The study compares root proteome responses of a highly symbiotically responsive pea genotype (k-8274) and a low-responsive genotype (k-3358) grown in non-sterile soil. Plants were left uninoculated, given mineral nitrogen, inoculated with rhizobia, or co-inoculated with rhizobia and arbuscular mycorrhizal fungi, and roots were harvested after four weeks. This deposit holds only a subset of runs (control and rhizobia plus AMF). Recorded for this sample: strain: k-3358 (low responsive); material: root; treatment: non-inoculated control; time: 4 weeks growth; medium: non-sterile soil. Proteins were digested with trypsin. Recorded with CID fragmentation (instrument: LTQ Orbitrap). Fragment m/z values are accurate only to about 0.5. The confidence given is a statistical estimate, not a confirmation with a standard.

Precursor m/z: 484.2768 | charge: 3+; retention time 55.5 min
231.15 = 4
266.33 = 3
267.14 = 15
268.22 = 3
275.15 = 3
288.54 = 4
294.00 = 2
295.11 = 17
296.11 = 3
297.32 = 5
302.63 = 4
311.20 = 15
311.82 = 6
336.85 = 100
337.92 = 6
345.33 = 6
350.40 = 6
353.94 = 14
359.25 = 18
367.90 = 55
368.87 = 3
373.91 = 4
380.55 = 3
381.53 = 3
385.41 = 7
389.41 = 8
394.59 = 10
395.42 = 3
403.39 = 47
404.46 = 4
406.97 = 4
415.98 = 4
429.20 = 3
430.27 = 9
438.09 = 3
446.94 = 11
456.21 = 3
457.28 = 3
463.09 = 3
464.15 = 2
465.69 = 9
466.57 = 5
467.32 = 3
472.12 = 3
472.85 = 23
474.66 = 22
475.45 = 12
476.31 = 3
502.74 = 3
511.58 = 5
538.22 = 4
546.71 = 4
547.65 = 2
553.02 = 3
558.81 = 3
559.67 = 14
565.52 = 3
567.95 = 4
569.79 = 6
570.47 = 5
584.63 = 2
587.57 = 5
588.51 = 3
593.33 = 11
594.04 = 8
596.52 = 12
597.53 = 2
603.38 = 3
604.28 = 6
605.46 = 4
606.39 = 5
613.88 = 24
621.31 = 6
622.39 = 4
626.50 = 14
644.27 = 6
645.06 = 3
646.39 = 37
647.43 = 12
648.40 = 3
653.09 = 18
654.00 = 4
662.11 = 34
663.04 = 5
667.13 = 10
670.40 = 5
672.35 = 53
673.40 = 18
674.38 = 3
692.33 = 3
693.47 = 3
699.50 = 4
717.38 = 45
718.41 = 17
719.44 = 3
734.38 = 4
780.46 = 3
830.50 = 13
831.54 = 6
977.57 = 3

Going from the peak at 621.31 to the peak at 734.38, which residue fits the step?
Measured gap 113.07 versus residue mass 113.08: a match to leucine or isoleucine (L/I).

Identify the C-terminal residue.
Lysine, i.e. K.

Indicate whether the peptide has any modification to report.
No, none to report.

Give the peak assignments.
* 430.27 = y4
* 646.39 = y6
* 717.38 = y7
* 830.50 = y8
* 977.57 = y9
* 662.11 = y12^2+
* 621.31 = b5
* 311.20 = b5^2+
* 734.38 = b6
* 367.90 = b6^2+
* 403.39 = b7^2+
* 446.94 = b8^2+
* 596.52 = b11^2+
* 457.28 = b4-NH3
* 603.38 = b5-H2O
* 593.33 = y11^2+ or a5
* 653.09 = b12^2+ or y12-H2O^2+
* 647.43 = y6 isotope
* 718.41 = y7 isotope
* 831.54 = y8 isotope

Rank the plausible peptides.
KHHAFLASEAVIK (confidence 0.99)